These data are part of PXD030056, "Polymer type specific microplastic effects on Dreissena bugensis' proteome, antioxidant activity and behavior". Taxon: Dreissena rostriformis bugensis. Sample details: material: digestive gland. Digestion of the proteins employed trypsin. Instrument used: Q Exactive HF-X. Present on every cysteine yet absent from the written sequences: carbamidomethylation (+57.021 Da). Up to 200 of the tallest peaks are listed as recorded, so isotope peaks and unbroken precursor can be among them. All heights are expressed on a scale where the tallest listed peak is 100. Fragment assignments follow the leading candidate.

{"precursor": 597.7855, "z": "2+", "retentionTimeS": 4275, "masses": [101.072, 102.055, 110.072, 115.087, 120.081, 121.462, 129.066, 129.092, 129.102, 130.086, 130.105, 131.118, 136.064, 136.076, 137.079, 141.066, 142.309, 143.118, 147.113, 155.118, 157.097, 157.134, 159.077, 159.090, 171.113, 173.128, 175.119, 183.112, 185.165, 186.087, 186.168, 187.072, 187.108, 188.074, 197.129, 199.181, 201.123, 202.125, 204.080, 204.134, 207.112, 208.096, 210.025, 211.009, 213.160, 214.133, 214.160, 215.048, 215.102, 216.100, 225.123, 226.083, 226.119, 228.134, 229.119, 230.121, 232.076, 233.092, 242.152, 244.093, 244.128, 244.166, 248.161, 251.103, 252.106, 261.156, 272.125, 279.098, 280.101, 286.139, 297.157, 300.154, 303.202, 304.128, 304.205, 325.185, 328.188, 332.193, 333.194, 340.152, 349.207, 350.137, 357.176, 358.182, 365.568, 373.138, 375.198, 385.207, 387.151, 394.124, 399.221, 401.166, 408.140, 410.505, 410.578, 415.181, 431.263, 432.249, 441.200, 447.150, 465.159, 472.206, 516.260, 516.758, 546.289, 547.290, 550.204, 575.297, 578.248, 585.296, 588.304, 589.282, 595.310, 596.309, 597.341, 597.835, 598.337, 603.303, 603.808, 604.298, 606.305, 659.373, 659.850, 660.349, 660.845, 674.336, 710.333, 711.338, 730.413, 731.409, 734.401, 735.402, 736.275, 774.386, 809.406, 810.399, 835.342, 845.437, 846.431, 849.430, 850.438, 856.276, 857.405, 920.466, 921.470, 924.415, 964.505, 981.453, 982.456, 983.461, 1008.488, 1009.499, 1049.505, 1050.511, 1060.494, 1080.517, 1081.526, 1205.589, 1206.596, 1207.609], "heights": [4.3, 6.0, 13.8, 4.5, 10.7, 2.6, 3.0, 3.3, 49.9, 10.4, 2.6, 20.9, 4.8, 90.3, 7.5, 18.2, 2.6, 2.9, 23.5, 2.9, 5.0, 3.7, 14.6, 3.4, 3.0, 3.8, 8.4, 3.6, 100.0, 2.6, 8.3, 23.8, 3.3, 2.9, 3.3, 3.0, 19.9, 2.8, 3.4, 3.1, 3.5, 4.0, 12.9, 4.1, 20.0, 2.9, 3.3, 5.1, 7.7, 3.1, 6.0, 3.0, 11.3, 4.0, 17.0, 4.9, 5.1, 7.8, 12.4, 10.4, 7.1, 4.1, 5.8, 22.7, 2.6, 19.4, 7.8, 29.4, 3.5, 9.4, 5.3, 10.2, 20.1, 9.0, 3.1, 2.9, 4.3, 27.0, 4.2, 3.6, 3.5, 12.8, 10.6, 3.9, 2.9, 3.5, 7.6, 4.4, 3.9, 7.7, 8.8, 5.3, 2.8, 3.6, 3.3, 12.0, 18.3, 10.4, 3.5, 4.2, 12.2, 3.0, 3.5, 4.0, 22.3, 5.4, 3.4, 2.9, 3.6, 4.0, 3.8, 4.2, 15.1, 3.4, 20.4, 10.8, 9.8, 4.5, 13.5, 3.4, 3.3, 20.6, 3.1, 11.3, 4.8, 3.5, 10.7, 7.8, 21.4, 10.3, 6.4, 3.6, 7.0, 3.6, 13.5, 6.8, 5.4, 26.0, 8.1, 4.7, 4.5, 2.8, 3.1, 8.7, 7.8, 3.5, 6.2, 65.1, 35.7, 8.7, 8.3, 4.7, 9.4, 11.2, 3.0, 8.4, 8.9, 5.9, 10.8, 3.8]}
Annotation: 147.113 [y1 +K] | 261.156 [y2 +N] | 332.193 [y3 +A] | 431.263 [y4 +V] | 546.289 [y5 +D] | 659.373 [y6 +L] | 730.413 [y7 +A] | 845.437 [y8 +D] | 187.072 [b2 +AD] | 350.137 [b3 +Y] | 465.159 [b4 +D] | 129.102 [y1-18] | 130.086 [y1-17] | 244.128 [y2-17] | 447.150 [b4-18] | 159.077 [a2] | 286.139 [int. DVA] | 300.154 [int. DAL] | 328.188 [int. LDV] | 394.124 [int. DYD] | 399.221 [int. ALDV] | 415.181 [int. DALD] | 136.076 [Imm-Y] | 130.105 [y1-18 13C] | 137.079 [Imm-Y 13C] | 188.074 [b2 13C] | 333.194 [y3 13C] | 547.290 [y5 13C]
Candidate: ADYDALDVANK - 0.99
Modified residues: none; Molecular formula: C51H79N13O20; Calculated mass: 1193.5564 Da; Precursor error: +0.0 ppm; Matched intensity: 31%; Bond coverage: 9 of 10; From protein: Large ribosomal subunit protein uL23 N-terminal domain-containing protein (DPMN_178957, A0A9D4EG16); Position in protein: 156-166; Observed mass: 1193.556 Da; Specificity: one end was not made by the enzyme; Order taken from the database: A1-D2